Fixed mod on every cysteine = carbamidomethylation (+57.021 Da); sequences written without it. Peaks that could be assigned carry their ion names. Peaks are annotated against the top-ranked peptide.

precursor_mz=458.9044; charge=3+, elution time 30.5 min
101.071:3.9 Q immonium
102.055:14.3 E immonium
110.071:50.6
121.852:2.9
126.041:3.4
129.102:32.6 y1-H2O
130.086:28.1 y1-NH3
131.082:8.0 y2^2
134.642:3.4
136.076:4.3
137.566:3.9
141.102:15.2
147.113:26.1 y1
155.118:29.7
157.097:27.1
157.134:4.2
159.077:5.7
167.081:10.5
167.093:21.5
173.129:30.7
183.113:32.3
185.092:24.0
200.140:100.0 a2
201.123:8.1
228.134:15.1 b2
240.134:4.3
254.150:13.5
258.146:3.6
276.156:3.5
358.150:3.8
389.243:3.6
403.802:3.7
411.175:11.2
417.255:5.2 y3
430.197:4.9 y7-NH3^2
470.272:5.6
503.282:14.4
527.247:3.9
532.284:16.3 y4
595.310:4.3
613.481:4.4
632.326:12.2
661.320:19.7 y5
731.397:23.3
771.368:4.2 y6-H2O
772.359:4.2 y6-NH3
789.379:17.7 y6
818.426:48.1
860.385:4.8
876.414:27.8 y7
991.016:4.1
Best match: NLASLSQEDRNK, 0.99
Calculated mass: 1373.6899 Da
Matched intensity: 42%
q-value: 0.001
Stretches of unproven order: N1-L2, A3-L5

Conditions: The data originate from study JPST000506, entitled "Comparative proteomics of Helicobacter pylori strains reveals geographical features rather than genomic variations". Digestion protease: trypsin.